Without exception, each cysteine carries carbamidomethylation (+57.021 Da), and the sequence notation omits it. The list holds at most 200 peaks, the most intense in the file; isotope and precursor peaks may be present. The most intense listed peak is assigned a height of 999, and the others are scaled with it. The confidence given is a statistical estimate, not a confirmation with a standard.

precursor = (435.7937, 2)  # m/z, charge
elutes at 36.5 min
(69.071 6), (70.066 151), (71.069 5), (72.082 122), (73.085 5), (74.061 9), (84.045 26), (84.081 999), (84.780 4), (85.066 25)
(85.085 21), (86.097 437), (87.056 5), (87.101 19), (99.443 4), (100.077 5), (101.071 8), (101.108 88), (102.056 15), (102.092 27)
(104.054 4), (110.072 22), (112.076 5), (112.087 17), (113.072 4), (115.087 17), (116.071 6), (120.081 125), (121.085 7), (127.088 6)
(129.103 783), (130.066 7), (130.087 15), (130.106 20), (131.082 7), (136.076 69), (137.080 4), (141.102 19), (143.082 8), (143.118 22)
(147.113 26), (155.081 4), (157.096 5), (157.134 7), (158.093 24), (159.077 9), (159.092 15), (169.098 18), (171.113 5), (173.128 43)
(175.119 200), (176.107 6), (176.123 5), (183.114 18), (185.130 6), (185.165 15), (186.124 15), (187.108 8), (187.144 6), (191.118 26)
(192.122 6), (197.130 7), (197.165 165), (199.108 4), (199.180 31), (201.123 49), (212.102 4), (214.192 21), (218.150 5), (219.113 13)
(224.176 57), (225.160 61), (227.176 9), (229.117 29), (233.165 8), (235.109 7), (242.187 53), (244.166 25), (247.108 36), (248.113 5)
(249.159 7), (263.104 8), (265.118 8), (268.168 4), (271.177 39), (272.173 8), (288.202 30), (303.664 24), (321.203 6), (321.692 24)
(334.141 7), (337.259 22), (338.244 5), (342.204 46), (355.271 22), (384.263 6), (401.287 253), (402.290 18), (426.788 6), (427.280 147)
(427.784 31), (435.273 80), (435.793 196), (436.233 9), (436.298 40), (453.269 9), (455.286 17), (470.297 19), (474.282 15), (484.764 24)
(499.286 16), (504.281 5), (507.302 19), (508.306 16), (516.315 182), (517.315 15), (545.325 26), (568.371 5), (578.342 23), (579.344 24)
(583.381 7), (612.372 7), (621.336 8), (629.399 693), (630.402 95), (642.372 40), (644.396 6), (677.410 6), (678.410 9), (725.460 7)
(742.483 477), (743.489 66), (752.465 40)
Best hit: KLLDILR
Confidence in the match: 0.99
Also possible: none
Precursor error: +3.5 ppm | Matched intensity: 64% | Bond coverage: 6 of 6 | Measured neutral mass: 869.573 Da
Peak assignments: 84.081: Imm-K-NH3, 85.085: Imm-K-NH3+i, 86.097: Imm-L/I, 87.101: Imm-L/I+i, 101.108: a1, 112.087: Imm-R-NH3, 158.093: y1-NH3, 175.119: y1, 176.123: y1+i, 199.180: int. LL-CO, 201.123: int. LD-CO, 214.192: a2, 224.176: b2-H2O, 225.160: b2-NH3, 227.176: int. LL, 229.117: int. LD, 242.187: b2, 271.177: y2-NH3, 288.202: y2, 337.259: b3-H2O, 338.244: b3-NH3, 342.204: int. LLD, 355.271: b3, 384.263: y3-NH3, 401.287: y3, 402.290: y3+i, 426.788: precursor-H2O(2+), 427.280: precursor-NH3(2+), 427.784: precursor-NH3(2+)+i, 435.793: precursor(2+), 436.298: precursor(2+)+i, 453.269: b4-NH3, 455.286: int. LLDI, 470.297: b4, 499.286: y4-NH3, 516.315: y4, 517.315: y4+i, 583.381: b5, 612.372: y5-NH3, 629.399: y5, 630.402: y5+i, 725.460: y6-NH3, 742.483: y6, 743.489: y6+i

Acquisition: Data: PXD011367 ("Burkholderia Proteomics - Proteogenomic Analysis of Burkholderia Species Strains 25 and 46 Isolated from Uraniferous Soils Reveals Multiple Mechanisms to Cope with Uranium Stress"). The analysed material came from Burkholderia sp. H5.7(2011). Peptides were generated by digestion with trypsin. The instrument used was Q Exactive.